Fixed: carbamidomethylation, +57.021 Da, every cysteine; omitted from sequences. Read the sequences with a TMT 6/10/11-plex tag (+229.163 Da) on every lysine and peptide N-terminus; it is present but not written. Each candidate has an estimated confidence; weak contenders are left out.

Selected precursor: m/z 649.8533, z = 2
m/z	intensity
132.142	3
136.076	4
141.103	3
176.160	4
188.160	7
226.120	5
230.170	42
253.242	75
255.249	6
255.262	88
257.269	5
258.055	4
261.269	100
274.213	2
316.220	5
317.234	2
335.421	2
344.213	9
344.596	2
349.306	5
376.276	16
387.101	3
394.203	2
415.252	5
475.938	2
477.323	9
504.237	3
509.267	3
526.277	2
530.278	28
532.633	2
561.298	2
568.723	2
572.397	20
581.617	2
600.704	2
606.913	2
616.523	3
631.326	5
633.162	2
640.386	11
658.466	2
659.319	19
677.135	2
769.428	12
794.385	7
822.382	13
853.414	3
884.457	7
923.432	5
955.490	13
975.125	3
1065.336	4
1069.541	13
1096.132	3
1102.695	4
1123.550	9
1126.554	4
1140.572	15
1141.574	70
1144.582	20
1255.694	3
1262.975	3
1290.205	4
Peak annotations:
136.076 Y immonium
230.170 whole tag
316.220 a1
344.213 b1
376.276 y1
415.252 b2
477.323 y2
530.278 b3
631.326 a4
640.386 y3
659.319 b4
769.428 y4
794.385 a5
822.382 b5
884.457 y5
923.432 b6
955.490 y6
Candidate sequences:
1) NADEYTK (confidence 99%)
Chemical formula: C51[13C]8H93N11[15N]2O19
Monoisotopic mass: 1297.6920 Da
Matched intensity: 28%
Bond coverage: 6 of 6
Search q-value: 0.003
Protein match: E2 ubiquitin-conjugating enzyme (MGAL_10B004795, A0A8B6HL49)
Measured neutral mass: 1297.692 Da
Order not shown by the fragments: none

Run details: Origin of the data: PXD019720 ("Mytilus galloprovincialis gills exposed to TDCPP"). organism=Mytilus galloprovincialis. Proteolysis was carried out with trypsin. Acquisition was done on LTQ Orbitrap Elite.